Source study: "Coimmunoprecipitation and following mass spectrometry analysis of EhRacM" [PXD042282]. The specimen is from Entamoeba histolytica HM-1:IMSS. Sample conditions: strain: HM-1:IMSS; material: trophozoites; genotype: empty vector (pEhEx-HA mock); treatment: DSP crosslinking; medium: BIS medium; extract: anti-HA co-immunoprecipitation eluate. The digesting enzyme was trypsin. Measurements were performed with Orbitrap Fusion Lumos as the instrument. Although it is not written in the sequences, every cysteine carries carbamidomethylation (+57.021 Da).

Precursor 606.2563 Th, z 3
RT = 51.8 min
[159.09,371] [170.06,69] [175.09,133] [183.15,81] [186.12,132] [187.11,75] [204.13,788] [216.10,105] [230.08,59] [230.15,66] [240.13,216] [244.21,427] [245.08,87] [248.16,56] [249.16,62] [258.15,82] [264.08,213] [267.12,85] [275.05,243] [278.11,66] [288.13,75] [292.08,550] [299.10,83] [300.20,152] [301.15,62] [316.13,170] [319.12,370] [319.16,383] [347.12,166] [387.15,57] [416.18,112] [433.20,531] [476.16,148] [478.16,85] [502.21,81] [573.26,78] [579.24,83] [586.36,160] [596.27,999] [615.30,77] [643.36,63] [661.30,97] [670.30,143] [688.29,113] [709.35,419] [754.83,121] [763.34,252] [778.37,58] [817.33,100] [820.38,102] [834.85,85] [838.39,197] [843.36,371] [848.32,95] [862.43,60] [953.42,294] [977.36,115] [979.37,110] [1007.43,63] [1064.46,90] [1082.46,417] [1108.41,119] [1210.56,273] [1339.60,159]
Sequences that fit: {"MCWEKEDELYNDGK": "99%"}
Modifications: only the fixed ones | Precursor error: +1.5 ppm | Bond coverage: 12 of 13 | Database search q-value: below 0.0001 | Observed mass: 1815.747 Da
Fragment assignments:
mz,ion
159.09,W immonium
186.12,y2-H2O
187.11,y2-NH3
204.13,y2
230.08,internal ND
230.15,internal EK-CO
240.13,internal EK-H2O
245.08,internal ED
258.15,internal EK
264.08,a2
278.11,internal YN
288.13,internal WE-CO
292.08,b2
301.15,y3-H2O
316.13,internal WE
319.12,internal CW-CO
319.16,y3
347.12,internal CW
416.18,y4-NH3
433.20,y4
476.16,internal CWE
478.16,b3
502.21,internal EKED
573.26,internal WEKE
579.24,y5-NH3
596.27,y5
661.30,y11-H2O++
670.30,y11++
709.35,y6
754.83,y12-NH3++
763.34,y12++
820.38,y7-H2O
834.85,y13-NH3++
838.39,y7
843.36,y13++
953.42,y8
979.37,b7
1064.46,y9-H2O
1082.46,y9
1108.41,b8
1210.56,y10
1339.60,y11